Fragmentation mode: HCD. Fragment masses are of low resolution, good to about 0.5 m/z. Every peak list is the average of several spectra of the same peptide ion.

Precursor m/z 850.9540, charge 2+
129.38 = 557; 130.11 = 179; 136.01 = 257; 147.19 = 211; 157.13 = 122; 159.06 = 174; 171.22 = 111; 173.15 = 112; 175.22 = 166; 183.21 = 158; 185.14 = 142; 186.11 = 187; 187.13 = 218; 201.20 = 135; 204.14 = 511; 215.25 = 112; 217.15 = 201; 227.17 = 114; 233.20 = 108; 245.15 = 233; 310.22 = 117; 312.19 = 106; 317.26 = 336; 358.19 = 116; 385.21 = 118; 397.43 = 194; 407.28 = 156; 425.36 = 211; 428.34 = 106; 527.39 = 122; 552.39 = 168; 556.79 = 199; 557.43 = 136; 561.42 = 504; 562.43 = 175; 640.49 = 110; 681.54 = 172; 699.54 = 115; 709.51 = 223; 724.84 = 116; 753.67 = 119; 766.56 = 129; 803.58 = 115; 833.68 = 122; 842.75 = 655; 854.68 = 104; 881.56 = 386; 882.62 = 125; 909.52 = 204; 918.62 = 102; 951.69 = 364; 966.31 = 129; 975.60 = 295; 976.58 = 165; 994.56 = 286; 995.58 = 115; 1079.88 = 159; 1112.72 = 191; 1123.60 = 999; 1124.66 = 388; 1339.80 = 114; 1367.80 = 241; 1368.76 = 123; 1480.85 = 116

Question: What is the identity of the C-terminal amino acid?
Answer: K, that is, lysine.

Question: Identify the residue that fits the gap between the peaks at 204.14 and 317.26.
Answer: Here the gap is 113.12, a match for leucine or isoleucine (L/I) with its residue mass of 113.08.

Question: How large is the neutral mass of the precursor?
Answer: 1699.893 Da; that is (m/z − 1.00728) times 2.

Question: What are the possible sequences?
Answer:
#1 QLSLFHGDIEPFLGK: very strong, 99%

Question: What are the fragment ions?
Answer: {"1123.60": "b10-NH3", "204.14": "y2", "561.42": "y5", "1124.66": "b10-NH3 isotope", "881.56": "b8-NH3", "317.26": "y3", "975.60": "y9", "994.56": "b9-NH3", "1367.80": "b12-NH3", "709.51": "b6-NH3", "187.13": "y2-NH3", "147.19": "y1", "425.36": "b4-NH3", "556.79": "y10++", "1112.72": "y10", "186.11": "y2-H2O", "130.11": "y1-NH3", "562.43": "y5 isotope", "976.58": "y9 isotope", "882.62": "b8-NH3 isotope", "1368.76": "b12-NH3 isotope", "1480.85": "b13-NH3", "995.58": "b9-NH3 isotope", "803.58": "y7", "312.19": "b3-NH3", "918.62": "y8"}

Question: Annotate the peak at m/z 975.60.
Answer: m/z 975.60, ion y9, the last 9 residues (GDIEPFLGK), charge 1+.